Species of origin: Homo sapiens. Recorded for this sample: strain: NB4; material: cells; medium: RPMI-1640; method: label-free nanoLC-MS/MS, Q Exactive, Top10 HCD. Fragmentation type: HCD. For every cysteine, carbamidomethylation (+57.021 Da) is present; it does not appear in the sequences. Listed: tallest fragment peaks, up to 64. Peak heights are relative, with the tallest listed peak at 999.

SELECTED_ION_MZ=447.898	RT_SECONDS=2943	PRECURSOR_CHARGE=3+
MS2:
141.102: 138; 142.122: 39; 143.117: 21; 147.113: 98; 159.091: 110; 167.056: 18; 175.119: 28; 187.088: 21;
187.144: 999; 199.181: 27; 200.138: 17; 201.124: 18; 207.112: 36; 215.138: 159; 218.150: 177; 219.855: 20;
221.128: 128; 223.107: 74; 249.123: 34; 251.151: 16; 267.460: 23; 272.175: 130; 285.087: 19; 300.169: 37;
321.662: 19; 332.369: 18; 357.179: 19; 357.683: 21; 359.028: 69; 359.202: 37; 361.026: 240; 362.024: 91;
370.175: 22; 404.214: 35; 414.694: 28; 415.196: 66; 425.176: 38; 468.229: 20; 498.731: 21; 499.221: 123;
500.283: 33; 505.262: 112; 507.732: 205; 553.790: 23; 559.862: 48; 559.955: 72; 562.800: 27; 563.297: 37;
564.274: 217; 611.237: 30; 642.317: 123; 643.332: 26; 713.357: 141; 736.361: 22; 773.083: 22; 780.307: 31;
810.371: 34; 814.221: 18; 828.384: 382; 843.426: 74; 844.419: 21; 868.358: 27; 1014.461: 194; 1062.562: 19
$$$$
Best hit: TIIWDAHTGEAK
Assignment confidence: high
Elemental formula: C60H92N16O19 | Theoretical neutral mass: 1340.6725 Da | Matched intensity: 67% | Observed mass: 1340.672 Da
Peak annotations:
y1 +K: 147.113
y2 +A: 218.150
y4 +GE: 404.214
y5 +T: 505.262
y6 +H: 642.317
y6²⁺: 321.662
y7 +A: 713.357
y7²⁺: 357.179
y8 +D: 828.384
y8²⁺: 414.694
y9 +W: 1014.461
y9²⁺: 507.732
y10²⁺ +I: 564.274
b2 +TI: 215.138
y2-H2O: 200.138
y2-NH3: 201.124
y8-H2O: 810.371
y9-H2O²⁺: 498.731
y9-NH3²⁺: 499.221
a2: 187.144
internal-IW-CO: 272.175
internal-IW: 300.169
internal-IWD: 415.196
internal-DAHT: 425.176
imm(W): 159.091